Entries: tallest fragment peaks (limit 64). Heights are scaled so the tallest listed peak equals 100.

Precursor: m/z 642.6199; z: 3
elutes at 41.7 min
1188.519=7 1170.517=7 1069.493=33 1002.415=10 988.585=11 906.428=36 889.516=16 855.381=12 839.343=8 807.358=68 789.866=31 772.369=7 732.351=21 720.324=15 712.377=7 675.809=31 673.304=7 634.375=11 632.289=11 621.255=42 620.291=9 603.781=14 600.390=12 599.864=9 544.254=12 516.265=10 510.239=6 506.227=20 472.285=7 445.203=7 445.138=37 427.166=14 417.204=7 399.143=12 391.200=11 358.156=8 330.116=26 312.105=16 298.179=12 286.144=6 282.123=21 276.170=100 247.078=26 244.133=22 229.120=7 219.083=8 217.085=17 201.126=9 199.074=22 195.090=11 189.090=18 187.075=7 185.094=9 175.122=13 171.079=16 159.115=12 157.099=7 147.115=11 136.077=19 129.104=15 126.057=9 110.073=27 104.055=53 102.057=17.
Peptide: ESMDLSGHYVSVDDDTR
ID confidence: 0.99
Error: +14.0 ppm; Matched intensity: 70%; Cleavages seen: 15 of 16; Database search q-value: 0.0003
Assignments:
1188.519=7 [b11-H2O] 1170.517=7 [n/a] 1069.493=33 [y9] 1002.415=10 [b9-H2O] 988.585=11 [n/a] 906.428=36 [y8] 889.516=16 [n/a] 855.381=12 [y15^2+] 839.343=8 [b8-H2O] 807.358=68 [y7] 789.866=31 [y14^2+] 772.369=7 [n/a] 732.351=21 [y13^2+] 720.324=15 [y6] 712.377=7 [n/a] 675.809=31 [y12^2+] 673.304=7 [n/a] 634.375=11 [n/a] 632.289=11 [y11^2+] 621.255=42 [y5] 620.291=9 [n/a] 603.781=14 [y10^2+] 600.390=12 [n/a] 599.864=9 [n/a] 544.254=12 [n/a] 516.265=10 [n/a] 510.239=6 [n/a] 506.227=20 [y4] 472.285=7 [n/a] 445.203=7 [y8-NH3^2+] 445.138=37 [n/a] 427.166=14 [n/a] 417.204=7 [n/a] 399.143=12 [n/a] 391.200=11 [y3] 358.156=8 [GHY internal] 330.116=26 [b3-H2O] 312.105=16 [n/a] 298.179=12 [n/a] 286.144=6 [n/a] 282.123=21 [SGH internal] 276.170=100 [y2] 247.078=26 [MD internal] 244.133=22 [n/a] 229.120=7 [DL internal] 219.083=8 [SM internal] 217.085=17 [b2] 201.126=9 [LS internal] 199.074=22 [b2-H2O] 195.090=11 [GH internal] 189.090=18 [a2] 187.075=7 [n/a] 185.094=9 [n/a] 175.122=13 [y1] 171.079=16 [n/a] 159.115=12 [n/a] 157.099=7 [n/a] 147.115=11 [n/a] 136.077=19 [immonium Y] 129.104=15 [n/a] 126.057=9 [n/a] 110.073=27 [immonium H] 104.055=53 [immonium M] 102.057=17 [a1].

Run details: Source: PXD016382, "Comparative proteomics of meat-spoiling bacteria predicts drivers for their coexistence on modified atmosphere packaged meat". Recorded for this sample: material: bacterial cells; medium: meat simulation medium; time: exponential growth phase. Digestion was done with trypsin. The peptide ions were fragmented by HCD; the mass spectrometer was Q Exactive HF-X.